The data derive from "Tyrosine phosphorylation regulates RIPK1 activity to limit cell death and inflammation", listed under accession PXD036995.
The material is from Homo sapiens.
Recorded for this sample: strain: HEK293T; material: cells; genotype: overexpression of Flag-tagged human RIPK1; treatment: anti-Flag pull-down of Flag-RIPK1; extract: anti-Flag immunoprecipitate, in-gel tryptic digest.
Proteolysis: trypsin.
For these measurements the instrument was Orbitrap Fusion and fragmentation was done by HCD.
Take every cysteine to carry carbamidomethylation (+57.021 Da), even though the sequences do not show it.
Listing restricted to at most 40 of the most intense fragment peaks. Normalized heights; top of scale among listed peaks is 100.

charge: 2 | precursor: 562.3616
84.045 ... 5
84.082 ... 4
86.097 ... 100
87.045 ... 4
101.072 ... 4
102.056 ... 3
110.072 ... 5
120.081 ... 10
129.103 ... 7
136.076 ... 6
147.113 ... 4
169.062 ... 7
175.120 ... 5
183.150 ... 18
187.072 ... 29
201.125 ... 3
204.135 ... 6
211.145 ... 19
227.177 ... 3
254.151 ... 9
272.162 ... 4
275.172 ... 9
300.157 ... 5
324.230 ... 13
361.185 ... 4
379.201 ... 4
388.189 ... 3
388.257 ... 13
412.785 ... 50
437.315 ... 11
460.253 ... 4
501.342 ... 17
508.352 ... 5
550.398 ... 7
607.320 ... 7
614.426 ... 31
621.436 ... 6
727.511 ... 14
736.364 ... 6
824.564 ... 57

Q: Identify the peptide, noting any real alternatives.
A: {"EGIPLIILAGK": "99%"}

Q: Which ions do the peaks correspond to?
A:
m/z 147.113: y1
m/z 204.135: y2
m/z 275.172: y3
m/z 388.257: y4
m/z 501.342: y5
m/z 614.426: y6
m/z 727.511: y7
m/z 824.564: y8
m/z 412.785: y8++
m/z 187.072: b2
m/z 300.157: b3
m/z 129.103: y1-H2O
m/z 169.062: b2-H2O
m/z 379.201: b4-H2O
m/z 102.056: a1
m/z 272.162: a3
m/z 183.150: int(IP-CO)
m/z 211.145: int(IP)
m/z 227.177: int(LI)
m/z 324.230: int(IPL)
m/z 437.315: int(IPLI)
m/z 550.398: int(PLIIL)
m/z 621.436: int(PLIILA)
m/z 84.045: imm. E-H2O
m/z 84.082: imm. K-NH3
m/z 86.097: imm. L/I

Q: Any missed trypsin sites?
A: Count: 0.